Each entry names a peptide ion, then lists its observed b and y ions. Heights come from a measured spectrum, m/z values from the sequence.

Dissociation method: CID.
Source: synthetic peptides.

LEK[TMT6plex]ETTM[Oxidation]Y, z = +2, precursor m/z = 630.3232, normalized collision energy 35
1) 182.081 <10> "y1"
2) 243.134 <40> "b2"
3) 329.117 <450> "y2"
4) 415.745 <70> "b5^2"
5) 430.164 <260> "y3"
6) 466.269 <90> "b6^2"
7) 509.260 <130> "y6^2"
8) 531.212 <999> "y4"
9) 539.786 <480> "b7^2"
10) 573.781 <30> "y7^2"
11) 600.392 <390> "b3"
12) 660.255 <60> "y5"
13) 729.434 <400> "b4"
14) 830.482 <569> "b5"
15) 931.530 <799> "b6"
16) 1017.512 <150> "y6"
17) 1078.565 <10> "b7"

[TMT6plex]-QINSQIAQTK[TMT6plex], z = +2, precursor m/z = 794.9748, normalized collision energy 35
1) 358.229 <609> "b1"
2) 376.276 <410> "y1"
3) 459.285 <30> "y6^2"
4) 471.313 <380> "b2"
5) 477.323 <529> "y2"
6) 559.822 <10> "y8^2"
7) 585.356 <390> "b3"
8) 605.382 <410> "y3"
9) 616.364 <20> "y9^2"
10) 672.388 <240> "b4"
11) 676.419 <999> "y4"
12) 789.503 <180> "y5"
13) 800.446 <519> "b5"
14) 913.530 <619> "b6"
15) 917.562 <190> "y6"
16) 984.568 <420> "b7"
17) 1004.594 <360> "y7"
18) 1112.626 <320> "b8"
19) 1118.637 <669> "y8"
20) 1213.674 <200> "b9"
21) 1231.721 <589> "y9"

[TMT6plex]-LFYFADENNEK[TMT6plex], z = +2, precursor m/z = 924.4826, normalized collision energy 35
1) 343.254 <290> "b1"
2) 376.276 <220> "y1"
3) 489.241 <40> "y6^2"
4) 490.323 <410> "b2"
5) 505.318 <90> "y2"
6) 619.361 <130> "y3"
7) 653.386 <440> "b3"
8) 733.404 <260> "y4"
9) 753.359 <10> "y10^2"
10) 800.454 <430> "b4"
11) 862.447 <909> "y5"
12) 871.492 <270> "b5"
13) 977.474 <350> "y6"
14) 986.518 <999> "b6"
15) 1048.511 <470> "y7"
16) 1115.561 <210> "b7"
17) 1195.579 <539> "y8"
18) 1229.604 <90> "b8"
19) 1343.647 <80> "b9"
20) 1358.643 <430> "y9"
21) 1472.690 <230> "b10"
22) 1505.711 <500> "y10"

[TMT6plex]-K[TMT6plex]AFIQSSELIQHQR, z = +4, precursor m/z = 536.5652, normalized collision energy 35
1) 175.119 <50> "y1"
2) 220.622 <30> "y3^2"
3) 284.651 <10> "y4^2"
4) 294.218 <20> "b1^2"
5) 303.178 <120> "y2"
6) 329.736 <20> "b2^2"
7) 341.193 <80> "y5^2"
8) 366.528 <10> "y9^3"
9) 397.735 <170> "y6^2"
10) 403.270 <150> "b3^2"
11) 440.236 <300> "y3"
12) 446.909 <10> "y11^3"
13) 459.812 <140> "b4^2"
14) 462.257 <40> "y7^2"
15) 495.932 <10> "y12^3"
16) 505.773 <110> "y8^2"
17) 519.611 <739> "y13^3"
18) 523.842 <260> "b5^2"
19) 549.289 <20> "y9^2"
20) 567.358 <160> "b6^2"
21) 568.295 <599> "y4"
22) 610.874 <210> "b7^2"
23) 613.318 <30> "y10^2"
24) 614.361 <120> "b12^3"
25) 657.047 <130> "b13^3"
26) 658.465 <70> "b2"
27) 669.860 <20> "y11^2"
28) 675.395 <779> "b8^2"
29) 681.379 <240> "y5"
30) 731.937 <999> "b9^2"
31) 743.394 <10> "y12^2"
32) 778.913 <20> "y13^2"
33) 788.479 <180> "b10^2"
34) 794.463 <70> "y6"
35) 805.534 <10> "b3"
36) 852.508 <120> "b11^2"
37) 918.618 <10> "b4"
38) 923.506 <20> "y7"